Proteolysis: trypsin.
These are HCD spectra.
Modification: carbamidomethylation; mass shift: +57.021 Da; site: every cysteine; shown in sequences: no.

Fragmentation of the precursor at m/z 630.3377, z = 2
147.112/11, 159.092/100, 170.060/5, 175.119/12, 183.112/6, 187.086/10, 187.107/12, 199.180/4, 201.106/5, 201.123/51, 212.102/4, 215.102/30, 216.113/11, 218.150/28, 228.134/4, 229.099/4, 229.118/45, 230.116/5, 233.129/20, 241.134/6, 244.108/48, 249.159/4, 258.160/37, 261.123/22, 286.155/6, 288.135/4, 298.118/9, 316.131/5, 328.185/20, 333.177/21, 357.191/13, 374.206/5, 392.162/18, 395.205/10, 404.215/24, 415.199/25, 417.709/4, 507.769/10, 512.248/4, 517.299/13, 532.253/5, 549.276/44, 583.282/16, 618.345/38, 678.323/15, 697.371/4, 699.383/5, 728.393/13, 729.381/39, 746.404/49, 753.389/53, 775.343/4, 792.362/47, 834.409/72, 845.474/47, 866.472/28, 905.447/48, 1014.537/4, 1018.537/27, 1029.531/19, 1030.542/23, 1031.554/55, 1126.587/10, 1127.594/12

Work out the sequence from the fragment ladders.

The neutral mass is 1258.661 Da for the 2+ precursor at m/z 630.3377.

From the C-terminus, the y series, with water plus one proton (19.018) as its origin:
y1 147.112: +128.094 = K
y2 218.150: +71.038 = A
y3 333.177: +115.027 = D
y4 404.215: +71.038 = A
y5 517.299: +113.084 = L/I
y6 618.345: +101.046 = T
y7 746.404: +128.059 = Q
y8 845.474: +99.070 = V
y9 1031.554: +186.080 = W
From: last y ion; to: whole peptide (MH+); difference: 228.11 = maybe D + L/I, or E + V; order not shown

We read the b series from the N-terminus, starting from a proton (1.007):
b2 229.118: +228.111 = maybe D + L/I, or E + V, or M + P; order not shown
b3 415.199: +186.081 = W

These steps get as far as [228.111 Da]WVQTLADAK, leaving the gaps open. I and L are not distinguished.

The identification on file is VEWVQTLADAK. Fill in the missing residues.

Gap 228.111 -> VE (228.111)
Peptide mass: 1258.656 Da (calculated).

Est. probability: 0.99
Matched peaks:
147.112: y1
159.092: imm W
201.123: a2
218.150: y2
228.134: int(VQ)
229.118: b2
258.160: int(WV-CO)
286.155: int(WV)
288.135: int(EW-CO)
298.118: int(EW-H2O)
316.131: int(EW)
333.177: y3
404.215: y4
415.199: b3
507.769: y9-NH3(2+)
517.299: y5
618.345: y6
728.393: y7-H2O
729.381: y7-NH3
746.404: y7
845.474: y8
1031.554: y9
Probably mixed in: GWLLNEPNYR/2 at m/z 631.32, with y1 175.119, b2 244.108, b3 357.191, y4 549.276, y5 678.323, y6 792.362, y7 905.447, y8 1018.537